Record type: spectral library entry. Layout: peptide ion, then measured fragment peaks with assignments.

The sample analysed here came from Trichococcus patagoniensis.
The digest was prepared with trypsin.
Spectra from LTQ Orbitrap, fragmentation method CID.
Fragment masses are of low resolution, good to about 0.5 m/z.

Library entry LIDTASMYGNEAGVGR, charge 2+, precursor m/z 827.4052
368.88, 53
388.19, 87 y4
430.18, 90
459.22, 146 y5
469.91, 45
496.14, 106 b5-H2O
521.74, 55
522.41, 46
531.25, 155
532.30, 49
564.89, 42
584.21, 53
618.90, 127
634.56, 41
645.64, 61
647.72, 53
663.60, 53
679.55, 100
696.01, 68
702.27, 71 y7
714.00, 129 b7-H2O or y14++
716.28, 55
717.19, 48
725.65, 999
726.48, 464
731.61, 64
732.61, 189
740.34, 54
759.22, 199 y8
762.35, 64
783.41, 77
799.66, 56
802.66, 96
809.04, 205
810.31, 84
818.04, 307 precursor-H2O++
874.64, 186
895.02, 111 b8
922.58, 367 y9
951.88, 48
974.41, 51
981.80, 45
983.67, 64
985.52, 60
999.77, 64
1018.41, 56
1122.10, 356
1123.65, 43
1140.29, 297 y11
1146.12, 86
1150.35, 41
1194.77, 211
1195.79, 96
1206.13, 108
1222.86, 281
1223.59, 46
1224.45, 41
1266.34, 126 b12
1306.32, 68 b13-NH3
1404.10, 99
1404.75, 130
1422.20, 247
1422.99, 60
1450.50, 62
Certainty: very high

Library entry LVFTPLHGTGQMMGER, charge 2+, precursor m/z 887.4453
361.40, 47
415.75, 46
460.98, 57
552.08, 205 y10++
552.81, 95
554.51, 32
608.80, 36 y11++
613.92, 115
623.36, 36
632.86, 32
644.35, 40
648.16, 128 y12-H2O++
653.53, 99
657.22, 630 y12++
657.92, 291
671.04, 60
689.69, 36
698.88, 70
699.54, 56
707.83, 394 y13++
708.64, 59
762.89, 42
763.75, 33
772.04, 95
772.69, 385
780.62, 145
781.31, 371 y14++
781.96, 281
789.97, 115
808.26, 429 y7
809.33, 182 y7 isotope
825.25, 32
831.05, 67
856.86, 52
861.53, 42
865.40, 287 b8
866.33, 39 b8 isotope
869.44, 224
870.25, 49
878.07, 355
878.68, 658 precursor-H2O++
909.27, 138 y8
948.31, 41
953.55, 36
966.36, 897 y9
967.44, 198 y9 isotope
1024.61, 35
1103.31, 480 y10
1104.33, 153 y10 isotope
1133.71, 31
1151.65, 31
1216.45, 74 y11
1296.60, 45 y12-NH3
1313.38, 999 y12
1314.43, 424 y12 isotope
1413.49, 90 b13
1414.52, 172 y13
1415.19, 46
1418.14, 32
1561.46, 36 y14
1562.24, 33
1582.26, 44
1599.43, 65
1600.08, 54
Certainty: very high